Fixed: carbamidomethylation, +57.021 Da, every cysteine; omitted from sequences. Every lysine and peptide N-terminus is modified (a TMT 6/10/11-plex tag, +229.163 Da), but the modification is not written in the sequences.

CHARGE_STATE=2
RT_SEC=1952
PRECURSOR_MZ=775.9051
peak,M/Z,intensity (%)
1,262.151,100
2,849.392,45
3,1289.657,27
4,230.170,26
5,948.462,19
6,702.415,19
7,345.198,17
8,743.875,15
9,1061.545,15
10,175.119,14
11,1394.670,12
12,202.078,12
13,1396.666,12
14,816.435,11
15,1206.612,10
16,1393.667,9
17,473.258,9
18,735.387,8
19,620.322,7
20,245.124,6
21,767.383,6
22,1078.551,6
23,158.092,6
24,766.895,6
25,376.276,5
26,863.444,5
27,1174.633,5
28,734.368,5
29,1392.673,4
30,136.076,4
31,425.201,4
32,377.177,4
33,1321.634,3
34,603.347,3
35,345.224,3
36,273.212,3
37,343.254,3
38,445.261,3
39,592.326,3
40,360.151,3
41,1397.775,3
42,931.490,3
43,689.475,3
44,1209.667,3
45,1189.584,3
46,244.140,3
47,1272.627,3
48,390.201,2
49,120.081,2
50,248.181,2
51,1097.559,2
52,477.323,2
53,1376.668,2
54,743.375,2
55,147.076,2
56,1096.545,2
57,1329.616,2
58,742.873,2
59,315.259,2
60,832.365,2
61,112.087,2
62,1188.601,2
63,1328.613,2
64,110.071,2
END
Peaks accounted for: immonium R-17 (112.087) | immonium F (120.081) | y1-17 (158.092) | y1 (175.119) | tag ion (230.170) | y2-18 (244.140) | y2-17 (245.124) | y2 (262.151) | b1 (345.198) | y3-17 (360.151) | y3 (377.177) | a2 (445.261) | b2 (473.258) | a3 (592.326) | y5 (603.347) | b3 (620.322) | y6 (702.415) | b4 (734.368) | precursor-18^2+ (766.895) | precursor-17^2+ (767.383) | b5-17 (832.365) | b5 (849.392) | y8 (931.490) | b6 (948.462) | b7 (1061.545) | y9 (1078.551) | b8 (1174.633) | y10-18 (1188.601) | y10-17 (1189.584) | y10 (1206.612) | b9-17 (1272.627) | b9 (1289.657)
Leading candidate: DQFNDVLLN(+0.98)SR [99%]
Chemical formula: C64[13C]4H108N17[15N]O23 | Calculated monoisotopic mass: 1549.7939 Da | Precursor mass error: +1.1 ppm | Bonds covered: 10 of 10 | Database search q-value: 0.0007 | Precursor neutral mass: 1549.796 Da | Order not shown by the fragments: none

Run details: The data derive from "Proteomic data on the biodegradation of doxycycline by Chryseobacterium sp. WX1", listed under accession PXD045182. The biological material was derived from Chryseobacterium sp. P567. Conditions of this sample: strain: WX1; material: cells; time: 24 h; medium: doxycycline degradation medium. Proteins were digested with trypsin. The mass spectrometer used was Orbitrap Exploris 480, with HCD as the fragmentation method.